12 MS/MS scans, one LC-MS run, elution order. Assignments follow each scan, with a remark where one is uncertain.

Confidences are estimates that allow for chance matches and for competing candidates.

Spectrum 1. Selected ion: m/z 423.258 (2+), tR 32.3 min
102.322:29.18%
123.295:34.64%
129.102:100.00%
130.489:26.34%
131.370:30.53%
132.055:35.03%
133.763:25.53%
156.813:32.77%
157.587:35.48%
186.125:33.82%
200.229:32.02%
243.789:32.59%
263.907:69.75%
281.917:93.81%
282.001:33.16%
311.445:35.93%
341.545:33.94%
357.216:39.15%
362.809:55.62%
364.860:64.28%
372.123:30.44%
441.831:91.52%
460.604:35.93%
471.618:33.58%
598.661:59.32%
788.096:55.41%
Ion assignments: none
Putative IDs: not identified

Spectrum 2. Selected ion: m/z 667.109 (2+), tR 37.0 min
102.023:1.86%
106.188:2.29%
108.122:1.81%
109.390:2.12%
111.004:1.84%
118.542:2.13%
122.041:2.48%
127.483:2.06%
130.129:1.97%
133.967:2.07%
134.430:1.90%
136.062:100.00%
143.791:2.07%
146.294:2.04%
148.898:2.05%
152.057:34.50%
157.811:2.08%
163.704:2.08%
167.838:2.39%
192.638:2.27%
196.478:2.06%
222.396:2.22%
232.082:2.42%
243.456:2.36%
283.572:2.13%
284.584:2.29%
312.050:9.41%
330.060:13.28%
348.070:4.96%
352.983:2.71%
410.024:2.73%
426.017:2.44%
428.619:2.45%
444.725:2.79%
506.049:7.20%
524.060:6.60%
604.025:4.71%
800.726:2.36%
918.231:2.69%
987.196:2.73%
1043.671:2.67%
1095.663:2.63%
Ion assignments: none
Putative IDs: unidentified

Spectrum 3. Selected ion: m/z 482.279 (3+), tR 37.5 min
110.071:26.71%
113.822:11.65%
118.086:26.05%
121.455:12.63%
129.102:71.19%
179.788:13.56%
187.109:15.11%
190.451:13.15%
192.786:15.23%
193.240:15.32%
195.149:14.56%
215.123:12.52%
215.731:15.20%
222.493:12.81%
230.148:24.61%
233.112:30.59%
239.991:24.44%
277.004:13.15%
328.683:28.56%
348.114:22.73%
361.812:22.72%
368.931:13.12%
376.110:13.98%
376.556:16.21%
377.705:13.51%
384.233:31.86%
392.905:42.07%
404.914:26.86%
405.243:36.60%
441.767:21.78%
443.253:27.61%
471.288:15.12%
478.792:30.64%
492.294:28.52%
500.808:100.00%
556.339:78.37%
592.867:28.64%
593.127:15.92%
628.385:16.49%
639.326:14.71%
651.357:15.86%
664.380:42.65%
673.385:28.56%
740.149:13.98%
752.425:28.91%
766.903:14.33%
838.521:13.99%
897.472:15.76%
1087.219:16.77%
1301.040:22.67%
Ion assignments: y_1 118.086; y_2 233.112; b_5^2 328.683; b_7^2 441.767; b_8^2 492.294; b_9^2 556.339; b_11^2 664.380; b_5-NH3 639.326; b_6-NH3 752.425; internal-NRI 384.233
Putative IDs:
1. TRQNRIITKTDV [98%]

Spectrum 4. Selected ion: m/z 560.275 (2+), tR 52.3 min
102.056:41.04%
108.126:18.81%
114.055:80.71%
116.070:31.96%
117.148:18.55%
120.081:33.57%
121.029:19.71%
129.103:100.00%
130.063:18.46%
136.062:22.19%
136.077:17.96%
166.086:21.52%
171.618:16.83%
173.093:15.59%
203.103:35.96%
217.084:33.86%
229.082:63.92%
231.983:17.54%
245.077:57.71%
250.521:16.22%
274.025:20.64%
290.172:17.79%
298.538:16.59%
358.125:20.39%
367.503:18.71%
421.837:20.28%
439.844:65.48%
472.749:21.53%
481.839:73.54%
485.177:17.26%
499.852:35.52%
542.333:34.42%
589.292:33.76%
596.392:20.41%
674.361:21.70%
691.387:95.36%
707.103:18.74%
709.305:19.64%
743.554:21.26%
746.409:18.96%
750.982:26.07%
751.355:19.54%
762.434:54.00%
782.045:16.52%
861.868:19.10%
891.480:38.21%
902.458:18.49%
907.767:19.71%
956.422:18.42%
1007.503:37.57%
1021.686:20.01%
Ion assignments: y_1 166.086; y_6 691.387; y_7 762.434; y_8 891.480; b_1 114.055; b_2 229.082; b_3 358.125; y_6-NH3 674.361; Imm-E 102.056; Imm-F 120.081
Putative IDs:
1. [+42.0106]-ADEAPRKGSF [85%]

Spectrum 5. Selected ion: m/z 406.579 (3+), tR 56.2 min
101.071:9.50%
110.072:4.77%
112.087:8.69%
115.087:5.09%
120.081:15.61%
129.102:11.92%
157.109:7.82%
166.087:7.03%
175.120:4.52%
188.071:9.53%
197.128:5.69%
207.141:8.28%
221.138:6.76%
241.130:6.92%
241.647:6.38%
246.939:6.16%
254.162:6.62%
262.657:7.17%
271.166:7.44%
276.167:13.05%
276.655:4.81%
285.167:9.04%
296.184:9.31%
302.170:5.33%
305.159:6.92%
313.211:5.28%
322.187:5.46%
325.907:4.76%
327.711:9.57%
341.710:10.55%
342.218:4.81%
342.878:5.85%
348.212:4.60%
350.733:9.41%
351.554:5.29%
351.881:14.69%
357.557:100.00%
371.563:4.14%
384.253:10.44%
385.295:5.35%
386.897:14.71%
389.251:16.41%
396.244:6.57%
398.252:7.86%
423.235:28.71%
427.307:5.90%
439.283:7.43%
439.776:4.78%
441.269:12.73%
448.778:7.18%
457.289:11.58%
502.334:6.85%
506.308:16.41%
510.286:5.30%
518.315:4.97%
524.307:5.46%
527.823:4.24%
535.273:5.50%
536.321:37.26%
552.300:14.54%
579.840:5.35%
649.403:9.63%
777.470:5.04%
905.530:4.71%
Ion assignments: none
Putative IDs: unassigned

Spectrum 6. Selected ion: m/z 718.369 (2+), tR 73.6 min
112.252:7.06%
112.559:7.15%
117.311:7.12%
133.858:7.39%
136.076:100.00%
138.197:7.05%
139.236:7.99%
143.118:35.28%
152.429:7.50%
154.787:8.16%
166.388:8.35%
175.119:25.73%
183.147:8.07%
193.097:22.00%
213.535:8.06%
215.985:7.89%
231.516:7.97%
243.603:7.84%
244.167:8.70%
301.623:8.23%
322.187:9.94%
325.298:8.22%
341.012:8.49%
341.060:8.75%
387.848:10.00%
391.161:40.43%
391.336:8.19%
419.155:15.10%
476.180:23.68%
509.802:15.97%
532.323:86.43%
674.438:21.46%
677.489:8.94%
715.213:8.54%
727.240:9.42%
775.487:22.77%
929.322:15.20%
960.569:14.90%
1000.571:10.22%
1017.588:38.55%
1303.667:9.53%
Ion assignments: none
Putative IDs: not identified

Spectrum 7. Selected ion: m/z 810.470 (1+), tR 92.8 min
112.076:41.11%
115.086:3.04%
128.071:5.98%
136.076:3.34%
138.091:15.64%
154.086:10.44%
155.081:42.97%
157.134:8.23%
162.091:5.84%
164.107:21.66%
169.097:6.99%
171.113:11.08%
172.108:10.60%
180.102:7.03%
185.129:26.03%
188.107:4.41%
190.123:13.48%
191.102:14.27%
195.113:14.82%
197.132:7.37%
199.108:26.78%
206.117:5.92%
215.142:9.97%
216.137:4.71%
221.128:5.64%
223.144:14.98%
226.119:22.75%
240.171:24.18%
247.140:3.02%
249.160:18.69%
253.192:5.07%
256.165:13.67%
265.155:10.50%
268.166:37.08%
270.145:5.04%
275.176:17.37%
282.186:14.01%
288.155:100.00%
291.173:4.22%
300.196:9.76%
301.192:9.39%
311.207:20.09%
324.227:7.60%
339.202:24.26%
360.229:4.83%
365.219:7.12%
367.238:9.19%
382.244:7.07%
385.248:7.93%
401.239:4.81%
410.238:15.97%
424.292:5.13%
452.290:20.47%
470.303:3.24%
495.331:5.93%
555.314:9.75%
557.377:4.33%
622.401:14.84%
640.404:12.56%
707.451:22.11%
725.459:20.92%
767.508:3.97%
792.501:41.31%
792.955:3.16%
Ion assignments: y_2 191.102; y_3 288.155; y_4 401.239; y_6 555.314; b_2 185.129; b_3 256.165; b_5 410.238; y_3-H2O 270.145; a_2 157.134; a_5 382.244; internal-APG 226.119; internal-PGL 268.166; internal-LAPG 339.202; internal-PGLP 365.219
Putative IDs:
1. ALAPGLPTA [90%]

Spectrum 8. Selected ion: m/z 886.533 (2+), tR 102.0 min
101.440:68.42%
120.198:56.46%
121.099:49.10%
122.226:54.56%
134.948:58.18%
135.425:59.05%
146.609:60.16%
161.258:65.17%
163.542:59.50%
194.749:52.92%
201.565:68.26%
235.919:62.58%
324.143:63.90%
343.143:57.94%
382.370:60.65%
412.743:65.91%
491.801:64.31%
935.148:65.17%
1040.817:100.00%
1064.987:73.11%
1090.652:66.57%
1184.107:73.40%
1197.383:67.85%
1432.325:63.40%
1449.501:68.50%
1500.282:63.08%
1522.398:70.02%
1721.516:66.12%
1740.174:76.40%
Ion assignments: none
Putative IDs: none found

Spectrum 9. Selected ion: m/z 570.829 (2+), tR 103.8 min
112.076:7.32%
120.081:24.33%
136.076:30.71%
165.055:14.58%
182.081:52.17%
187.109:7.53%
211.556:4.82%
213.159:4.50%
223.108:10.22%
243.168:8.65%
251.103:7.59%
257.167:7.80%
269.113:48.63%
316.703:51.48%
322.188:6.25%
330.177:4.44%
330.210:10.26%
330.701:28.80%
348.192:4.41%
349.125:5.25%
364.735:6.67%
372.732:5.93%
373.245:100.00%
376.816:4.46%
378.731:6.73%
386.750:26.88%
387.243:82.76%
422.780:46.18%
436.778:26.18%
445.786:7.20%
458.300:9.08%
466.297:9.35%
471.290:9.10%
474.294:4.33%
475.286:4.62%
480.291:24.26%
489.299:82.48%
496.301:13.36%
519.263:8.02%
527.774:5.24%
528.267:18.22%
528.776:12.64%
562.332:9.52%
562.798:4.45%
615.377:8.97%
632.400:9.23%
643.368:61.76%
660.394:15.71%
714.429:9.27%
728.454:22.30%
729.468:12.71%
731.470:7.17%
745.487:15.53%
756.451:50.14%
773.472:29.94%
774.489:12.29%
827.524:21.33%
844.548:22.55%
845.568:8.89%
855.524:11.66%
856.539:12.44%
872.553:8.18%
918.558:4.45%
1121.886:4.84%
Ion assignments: y_1 182.081; y_2 269.113; b_4^2 257.167; b_5 660.394; b_5^2 330.701; b_6 773.472; b_6^2 387.243; b_7 872.553; b_7^2 436.778; b_8^2 480.291; y_2-H2O 251.103; b_4-NH3 496.301; b_5-NH3 643.368; b_5-NH3^2 322.188; b_6-NH3 756.451; b_6-NH3^2 378.731; b_7-NH3 855.524; b_8-H2O^2 471.290; a_5 632.400; a_6 745.487; a_7 844.548; internal-VS 187.109; internal-LV 213.159; internal-LSF 348.192; Imm-F 120.081; Imm-Y 136.076
Putative IDs:
1. RRLSFLVSY [90%]

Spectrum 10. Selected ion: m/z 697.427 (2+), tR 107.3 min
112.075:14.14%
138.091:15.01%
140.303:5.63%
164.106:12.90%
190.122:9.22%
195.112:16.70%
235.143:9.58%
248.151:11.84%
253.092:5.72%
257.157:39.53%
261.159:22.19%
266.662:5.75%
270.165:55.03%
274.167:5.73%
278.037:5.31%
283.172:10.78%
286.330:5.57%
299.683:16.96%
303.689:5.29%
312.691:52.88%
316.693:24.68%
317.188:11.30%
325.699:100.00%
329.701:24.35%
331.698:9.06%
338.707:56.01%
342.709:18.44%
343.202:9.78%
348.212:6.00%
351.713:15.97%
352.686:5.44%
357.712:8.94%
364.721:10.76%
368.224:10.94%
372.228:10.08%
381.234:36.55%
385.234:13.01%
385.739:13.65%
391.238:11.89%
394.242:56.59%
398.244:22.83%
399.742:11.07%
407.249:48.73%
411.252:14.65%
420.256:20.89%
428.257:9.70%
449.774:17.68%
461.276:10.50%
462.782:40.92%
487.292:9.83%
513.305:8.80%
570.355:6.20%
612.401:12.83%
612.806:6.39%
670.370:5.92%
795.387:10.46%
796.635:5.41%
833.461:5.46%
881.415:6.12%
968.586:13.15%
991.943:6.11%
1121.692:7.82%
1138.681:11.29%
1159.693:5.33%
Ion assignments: none
Putative IDs: none found

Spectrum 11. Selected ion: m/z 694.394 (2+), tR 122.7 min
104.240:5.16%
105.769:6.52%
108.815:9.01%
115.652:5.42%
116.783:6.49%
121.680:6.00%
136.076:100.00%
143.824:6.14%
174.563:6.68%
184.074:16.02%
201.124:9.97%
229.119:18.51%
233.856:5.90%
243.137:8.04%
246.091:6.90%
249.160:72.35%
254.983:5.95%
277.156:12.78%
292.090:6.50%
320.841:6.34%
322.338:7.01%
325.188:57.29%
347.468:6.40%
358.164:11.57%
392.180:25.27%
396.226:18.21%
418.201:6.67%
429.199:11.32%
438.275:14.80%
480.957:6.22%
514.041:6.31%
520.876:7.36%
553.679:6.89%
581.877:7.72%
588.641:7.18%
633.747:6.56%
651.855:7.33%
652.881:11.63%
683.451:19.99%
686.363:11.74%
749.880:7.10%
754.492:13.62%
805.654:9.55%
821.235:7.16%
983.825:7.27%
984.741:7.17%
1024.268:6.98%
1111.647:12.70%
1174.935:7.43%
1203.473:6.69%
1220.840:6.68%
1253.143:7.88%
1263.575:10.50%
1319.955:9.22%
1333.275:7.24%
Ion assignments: none
Putative IDs: not identified

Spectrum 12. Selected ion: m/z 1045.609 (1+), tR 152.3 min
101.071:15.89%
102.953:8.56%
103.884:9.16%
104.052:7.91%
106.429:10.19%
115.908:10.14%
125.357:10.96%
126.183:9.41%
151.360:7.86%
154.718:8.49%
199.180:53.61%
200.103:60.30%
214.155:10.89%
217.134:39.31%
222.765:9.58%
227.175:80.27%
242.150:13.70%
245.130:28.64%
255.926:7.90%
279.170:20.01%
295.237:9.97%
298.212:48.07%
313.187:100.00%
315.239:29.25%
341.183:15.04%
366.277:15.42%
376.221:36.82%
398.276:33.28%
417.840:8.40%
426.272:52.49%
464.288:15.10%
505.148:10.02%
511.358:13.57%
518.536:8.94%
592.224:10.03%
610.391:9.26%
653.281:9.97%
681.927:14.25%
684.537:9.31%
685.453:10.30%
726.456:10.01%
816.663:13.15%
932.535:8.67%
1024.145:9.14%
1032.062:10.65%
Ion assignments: y_2 279.170; y_3 376.221; y_8 932.535; b_2 227.175; b_3 298.212; b_4 426.272; a_2 199.180; a_4 398.276; internal-LAQ 313.187; Imm-Q 101.071; Imm-M 104.052
Putative IDs:
1. ILAQIMPFL [95%]

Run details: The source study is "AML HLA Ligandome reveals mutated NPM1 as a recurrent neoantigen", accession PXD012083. The sample was taken from Homo sapiens. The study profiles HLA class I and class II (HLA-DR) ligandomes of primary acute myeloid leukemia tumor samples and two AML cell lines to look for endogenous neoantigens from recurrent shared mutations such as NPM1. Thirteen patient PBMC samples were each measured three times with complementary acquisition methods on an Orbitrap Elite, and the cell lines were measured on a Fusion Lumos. The peptides went into the measurement without being digested by a protease. Fragmentation by HCD.